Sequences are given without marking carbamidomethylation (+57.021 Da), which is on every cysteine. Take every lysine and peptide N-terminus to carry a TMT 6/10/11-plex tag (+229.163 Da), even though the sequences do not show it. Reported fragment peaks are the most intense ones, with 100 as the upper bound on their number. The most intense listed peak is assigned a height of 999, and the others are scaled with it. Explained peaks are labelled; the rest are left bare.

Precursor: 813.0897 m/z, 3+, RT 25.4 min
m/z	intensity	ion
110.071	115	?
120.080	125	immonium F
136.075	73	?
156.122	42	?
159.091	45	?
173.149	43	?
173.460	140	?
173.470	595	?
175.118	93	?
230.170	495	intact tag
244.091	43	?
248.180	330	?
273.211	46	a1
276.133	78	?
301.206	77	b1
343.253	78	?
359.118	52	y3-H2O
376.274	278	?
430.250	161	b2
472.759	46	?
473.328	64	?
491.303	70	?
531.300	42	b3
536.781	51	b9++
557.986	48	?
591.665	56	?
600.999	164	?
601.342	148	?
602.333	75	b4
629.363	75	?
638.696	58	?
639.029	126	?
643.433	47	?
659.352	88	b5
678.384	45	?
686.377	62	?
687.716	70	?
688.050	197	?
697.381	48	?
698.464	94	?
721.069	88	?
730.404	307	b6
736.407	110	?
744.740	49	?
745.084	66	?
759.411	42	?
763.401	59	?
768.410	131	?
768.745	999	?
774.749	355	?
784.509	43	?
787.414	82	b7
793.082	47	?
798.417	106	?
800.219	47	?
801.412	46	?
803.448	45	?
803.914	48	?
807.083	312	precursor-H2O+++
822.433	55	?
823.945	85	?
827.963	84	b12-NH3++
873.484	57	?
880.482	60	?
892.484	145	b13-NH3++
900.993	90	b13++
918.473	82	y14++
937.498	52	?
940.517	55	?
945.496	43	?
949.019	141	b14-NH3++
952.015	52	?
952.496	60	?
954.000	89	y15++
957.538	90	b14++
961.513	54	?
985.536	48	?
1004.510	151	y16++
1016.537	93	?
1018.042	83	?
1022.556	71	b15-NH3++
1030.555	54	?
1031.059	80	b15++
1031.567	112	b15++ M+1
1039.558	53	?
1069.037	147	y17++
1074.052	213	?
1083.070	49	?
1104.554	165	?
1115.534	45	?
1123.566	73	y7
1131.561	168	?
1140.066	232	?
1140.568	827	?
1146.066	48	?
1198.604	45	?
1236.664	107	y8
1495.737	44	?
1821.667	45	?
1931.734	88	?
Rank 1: AETAGAGREEIKELFQDD
ID confidence: near certain
Precursor mass error: -2.7 ppm; Bonds covered: 13 of 17; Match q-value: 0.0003; Protein match: B30.2/SPRY domain-containing protein (CTHT_0038150, G0S8A7); Position in protein: 524-541; Neutral mass: 2436.247 Da

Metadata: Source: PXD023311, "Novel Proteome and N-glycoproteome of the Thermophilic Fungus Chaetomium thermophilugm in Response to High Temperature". Origin (species): Thermochaetoides thermophila. Recorded for this sample: strain: CGMCC 3.17990; material: mycelium; medium: CCM medium; time: 3 days growth; temperature: 30, 50 and 55 °C mixed in one TMT set; fraction: 4. enzyme=trypsin. Instrument used: Q Exactive Plus. Fragmentation used: HCD.